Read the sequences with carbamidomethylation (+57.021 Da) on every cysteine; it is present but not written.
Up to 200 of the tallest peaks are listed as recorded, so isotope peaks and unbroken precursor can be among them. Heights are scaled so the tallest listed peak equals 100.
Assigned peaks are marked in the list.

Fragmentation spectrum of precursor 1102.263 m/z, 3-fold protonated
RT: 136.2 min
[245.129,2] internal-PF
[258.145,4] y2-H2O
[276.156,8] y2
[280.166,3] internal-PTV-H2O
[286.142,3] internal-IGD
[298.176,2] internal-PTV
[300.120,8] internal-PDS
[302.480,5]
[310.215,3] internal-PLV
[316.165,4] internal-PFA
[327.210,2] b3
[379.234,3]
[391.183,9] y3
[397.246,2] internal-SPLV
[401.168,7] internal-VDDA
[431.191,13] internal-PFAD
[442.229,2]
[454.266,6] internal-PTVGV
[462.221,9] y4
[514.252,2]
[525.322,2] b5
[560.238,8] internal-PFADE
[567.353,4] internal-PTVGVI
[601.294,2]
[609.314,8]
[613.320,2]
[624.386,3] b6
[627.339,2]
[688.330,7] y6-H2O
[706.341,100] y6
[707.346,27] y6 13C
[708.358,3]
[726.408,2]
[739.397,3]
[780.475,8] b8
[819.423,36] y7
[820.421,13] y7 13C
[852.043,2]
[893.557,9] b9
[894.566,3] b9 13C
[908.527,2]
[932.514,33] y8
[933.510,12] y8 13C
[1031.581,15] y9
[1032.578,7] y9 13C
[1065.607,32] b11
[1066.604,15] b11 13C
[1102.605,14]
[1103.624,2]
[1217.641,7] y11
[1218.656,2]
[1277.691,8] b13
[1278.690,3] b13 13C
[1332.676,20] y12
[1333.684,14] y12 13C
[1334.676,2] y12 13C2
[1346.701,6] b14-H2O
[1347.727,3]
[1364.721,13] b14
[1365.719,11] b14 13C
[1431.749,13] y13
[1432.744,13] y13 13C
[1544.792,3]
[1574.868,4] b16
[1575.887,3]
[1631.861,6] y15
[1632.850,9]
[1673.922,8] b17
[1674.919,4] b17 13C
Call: GRIPTVGVIGDPDSPLVSLVDDAVLLPFADEK (confidence 99%)
Modifications: none
Calculated monoisotopic mass: 3303.7602 Da
Matched intensity: 88%
Bonds covered: 20 of 31
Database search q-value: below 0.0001
Observed mass: 3303.767 Da
Residues the ladder does not order: G1-I3, P4-T5, G7-V8, G10-D11, P12-D13, P15-L16, S18-L19, D22-A23, P27-F28, E31-K32

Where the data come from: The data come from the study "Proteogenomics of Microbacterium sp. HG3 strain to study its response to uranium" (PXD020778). The sample derives from Microbacterium sp. Sample conditions: strain: HG3. Digestion: trypsin. Instrument of acquisition: Q Exactive HF.